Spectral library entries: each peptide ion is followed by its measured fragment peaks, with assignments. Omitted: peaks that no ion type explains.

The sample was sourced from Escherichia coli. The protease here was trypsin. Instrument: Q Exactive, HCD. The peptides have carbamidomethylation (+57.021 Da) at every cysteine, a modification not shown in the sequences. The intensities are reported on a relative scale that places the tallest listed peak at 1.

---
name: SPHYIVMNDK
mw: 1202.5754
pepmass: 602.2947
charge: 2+
mass: [84.081, 86.097, 87.055, 104.053, 110.071, 129.102, 130.086, 136.076, 147.113, 157.097, 185.092, 213.159, 230.077, 231.115, 235.118, 244.129, 246.091, 249.160, 262.139, 273.134, 277.154, 301.129, 304.139, 322.150, 359.155, 361.117, 376.181, 376.222, 398.182, 414.212, 457.217, 460.185, 485.213, 490.200, 501.740, 507.222, 510.251, 513.282, 558.774, 589.259, 598.297, 606.290, 697.362, 719.375, 882.438, 1019.488]
height: [0.29, 0.05, 0.03, 0.09, 1.00, 0.27, 0.19, 0.04, 0.22, 0.19, 0.08, 0.05, 0.04, 0.03, 0.13, 0.03, 0.04, 0.06, 0.23, 0.32, 0.11, 0.44, 0.26, 0.16, 0.10, 0.05, 0.21, 0.05, 0.03, 0.12, 0.04, 0.03, 0.06, 0.07, 0.03, 0.22, 0.31, 0.11, 0.04, 0.03, 0.03, 0.17, 0.03, 0.24, 0.26, 0.04]
ann: ["immonium K-NH3", "immonium L/I", "immonium N", "immonium M", "immonium H", "y(1)-H2O", "y(1)-NH3", "immonium Y", "y(1)", "a(2)", "b(2)", "int. IV", "int. ND", "int. VM", "int. PH", "y(2)-H2O", "int. MN", "int. YI-CO", "y(2)", "int. HY-CO", "int. YI", "int. HY", "b(3)-H2O", "b(3)", "y(3)-NH3", "int. MND", "y(3)", "int. YIV", "int. PHY", "int. HYI", "a(4)", "int. VMND", "b(4)", "y(4)-NH3", "y(8)-NH3^2", "y(4)", "y(8)^2", "int. HYIV", "y(9)^2", "y(5)-NH3", "b(5)", "y(5)", "b(6)", "y(6)", "y(7)", "y(8)"]
How sure: 99%

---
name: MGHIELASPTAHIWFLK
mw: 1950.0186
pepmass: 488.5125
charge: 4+
mass: [147.113, 159.091, 167.093, 171.113, 181.097, 185.128, 195.087, 199.107, 209.102, 215.139, 223.155, 242.186, 243.133, 251.150, 260.197, 300.170, 308.116, 308.170, 310.151, 322.187, 326.128, 334.155, 407.205, 407.266, 411.214, 422.245, 437.214, 439.211, 447.240, 508.284, 540.261, 556.815, 568.254, 593.345, 600.333, 681.339, 752.375, 843.487, 914.528, 1015.571]
height: [0.79, 0.37, 0.25, 0.25, 0.17, 0.14, 0.80, 0.16, 0.23, 0.33, 0.35, 0.15, 0.27, 0.34, 0.67, 0.19, 0.13, 0.28, 0.21, 0.23, 1.00, 0.20, 0.30, 0.36, 0.24, 0.27, 0.37, 0.38, 0.20, 0.20, 0.16, 0.60, 0.93, 0.68, 0.14, 0.39, 0.16, 0.27, 0.31, 0.20]
ann: ["y(1)", "immonium W", "int. GH-CO", "int. PT-CO", "int. PT-H2O", "int. LA", "int. GH", "int. PT", "int. AH", "int. IE-CO", "int. HI-CO", "y(2)-H2O", "int. IE", "int. HI", "y(2)", "int. IW", "b(3)-H2O", "int. GHI", "int. TAH", "int. AHI", "b(3)", "int. WF", "int. PTAH", "y(3)", "a(4)", "y(6)^2", "int. GHIE", "b(4)", "int. IWF", "y(8)^2", "a(5)", "y(9)^2", "b(5)", "y(4)", "y(10)^2", "b(6)", "b(7)", "y(6)", "y(7)", "y(8)"]
How sure: 99%

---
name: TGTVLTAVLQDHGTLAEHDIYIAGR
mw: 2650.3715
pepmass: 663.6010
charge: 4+
mass: [183.112, 185.165, 187.144, 197.128, 201.123, 213.160, 215.137, 240.134, 242.113, 253.093, 254.150, 258.144, 260.124, 272.160, 303.177, 341.182, 385.244, 416.261, 472.751, 579.325, 636.988, 670.014, 692.409, 708.366, 727.374, 776.896, 807.435, 834.408, 889.435, 889.931, 898.437, 944.494, 954.981, 1004.516, 1040.036, 1073.537, 1090.558, 1144.574, 1257.657, 1415.728]
height: [0.13, 0.31, 0.21, 0.39, 0.23, 0.17, 0.22, 0.26, 1.00, 0.33, 0.20, 0.14, 0.58, 0.42, 0.32, 0.41, 0.17, 0.34, 0.29, 0.85, 0.19, 0.14, 0.87, 0.22, 0.16, 0.52, 0.87, 0.26, 0.20, 0.25, 0.16, 0.44, 0.39, 0.18, 0.16, 0.30, 0.13, 0.35, 0.17, 0.30]
ann: ["int. TV-H2O", "int. VL-CO", "int. LT-CO", "int. LT-H2O", "int. TV", "int. VL", "int. LT", "int. GTV-H2O", "b(3)-H2O", "int. DH", "int. TAV-H2O", "int. GTV", "b(3)", "int. TAV", "y(3)", "b(4)-H2O", "int. VLTA", "y(4)", "y(8)^2", "y(5)", "y(17)^3", "y(18)^3", "y(6)", "y(13)^2", "y(20)^3", "y(14)^2", "y(7)", "y(15)^2", "y(16)-H2O^2", "y(16)-NH3^2", "y(16)^2", "y(8)", "y(17)^2", "y(18)^2", "y(19)^2", "y(9)", "y(20)^2", "y(10)", "y(11)", "y(13)"]
How sure: 99%

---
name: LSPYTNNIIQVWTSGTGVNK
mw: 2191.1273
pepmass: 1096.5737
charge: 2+
mass: [159.091, 173.128, 200.139, 216.098, 228.133, 229.092, 233.128, 242.150, 244.129, 261.123, 261.155, 265.118, 280.166, 330.141, 342.177, 344.160, 348.154, 362.170, 417.244, 443.225, 476.212, 518.291, 575.315, 590.256, 658.320, 662.346, 703.339, 763.392, 790.376, 886.437, 903.463, 949.472, 988.005, 996.506, 1048.542, 1159.574, 1176.596, 1289.683, 1402.774, 1516.804, 1630.852, 1731.917]
height: [0.09, 0.09, 0.12, 0.12, 0.11, 0.11, 0.70, 0.45, 0.15, 0.40, 0.55, 0.09, 0.09, 0.24, 0.17, 0.27, 0.09, 0.34, 0.34, 0.17, 0.27, 0.19, 0.47, 0.35, 0.17, 0.62, 0.41, 0.61, 0.14, 0.12, 0.13, 1.00, 0.12, 0.10, 0.48, 0.31, 0.47, 0.77, 0.18, 0.15, 0.15, 0.12]
ann: ["immonium W", "a(2)", "int. NI-CO", "int. TN", "int. NI", "int. NN", "int. PY-CO", "int. IQ", "y(2)-NH3", "int. PY", "y(2)", "int. YT", "b(3)-H2O", "int. TNN", "int. NNI", "int. PYT-H2O", "int. SPY", "int. PYT", "y(4)", "b(4)-H2O", "int. PYTN", "y(5)", "y(6)", "int. PYTNN", "b(6)-H2O", "y(7)", "int. PYTNNI", "y(8)", "b(7)", "b(8)-NH3", "b(8)", "y(9)", "y(18)-NH3^2", "y(18)^2", "y(10)", "y(11)-NH3", "y(11)", "y(12)", "y(13)", "y(14)", "y(15)", "y(16)"]
How sure: 99%

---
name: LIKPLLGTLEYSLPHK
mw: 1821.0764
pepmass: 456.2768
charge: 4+
mass: [129.102, 130.086, 136.076, 147.112, 199.180, 227.175, 266.160, 284.171, 324.229, 339.238, 363.213, 381.224, 424.327, 452.322, 494.311, 565.404, 581.336, 744.401, 836.563, 855.428, 873.444]
height: [0.65, 0.04, 0.62, 0.11, 0.38, 0.11, 0.12, 0.27, 0.09, 0.17, 0.20, 1.00, 0.15, 0.13, 0.09, 0.08, 0.21, 0.25, 0.05, 0.06, 0.20]
ann: ["y(1)-H2O", "y(1)-NH3", "immonium Y", "y(1)", "a(2)", "b(2)", "y(2)-H2O", "y(2)", "int. PLL", "int. IKP", "y(3)-H2O", "y(3)", "a(4)", "b(4)", "y(4)", "b(5)", "y(5)", "y(6)", "b(8)", "y(7)-H2O", "y(7)"]
How sure: 99%

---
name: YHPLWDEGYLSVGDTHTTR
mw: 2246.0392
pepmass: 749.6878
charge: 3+
mass: [159.092, 175.119, 183.149, 201.123, 211.144, 239.114, 245.076, 273.134, 276.166, 301.129, 302.097, 308.167, 377.214, 394.188, 397.223, 398.181, 431.155, 443.722, 487.241, 511.266, 512.253, 514.274, 615.320, 641.292, 698.311, 730.347, 769.359, 770.345, 787.368, 812.366, 869.403, 886.436, 941.411, 955.460, 973.468, 998.435, 1086.552, 1133.509, 1161.497, 1249.620, 1306.636, 1435.681, 1550.705, 1736.784]
height: [0.23, 0.13, 0.24, 0.04, 0.17, 0.05, 0.04, 0.28, 0.06, 1.00, 0.04, 0.06, 0.12, 0.06, 0.09, 0.03, 0.03, 0.04, 0.04, 0.05, 0.20, 0.10, 0.44, 0.07, 0.08, 0.10, 0.03, 0.04, 0.62, 0.05, 0.04, 0.24, 0.03, 0.05, 0.61, 0.21, 0.23, 0.06, 0.16, 0.07, 0.14, 0.08, 0.09, 0.06]
ann: ["immonium W", "y(1)", "int. PL-CO", "int. LS", "int. PL", "int. TH", "int. DE", "a(2)", "y(2)", "b(2)", "int. DEG", "y(5)^2", "y(3)", "y(7)^2", "int. PLW", "b(3)", "int. WDE", "y(8)^2", "y(9)^2", "b(4)", "int. PLWD", "y(4)", "y(5)", "int. PLWDE", "int. PLWDEG", "y(6)", "y(7)-H2O", "y(7)-NH3", "y(7)", "b(6)", "y(8)-NH3", "y(8)", "b(7)", "y(9)-H2O", "y(9)", "b(8)", "y(10)", "a(9)", "b(9)", "y(11)", "y(12)", "y(13)", "y(14)", "y(15)"]
How sure: 99%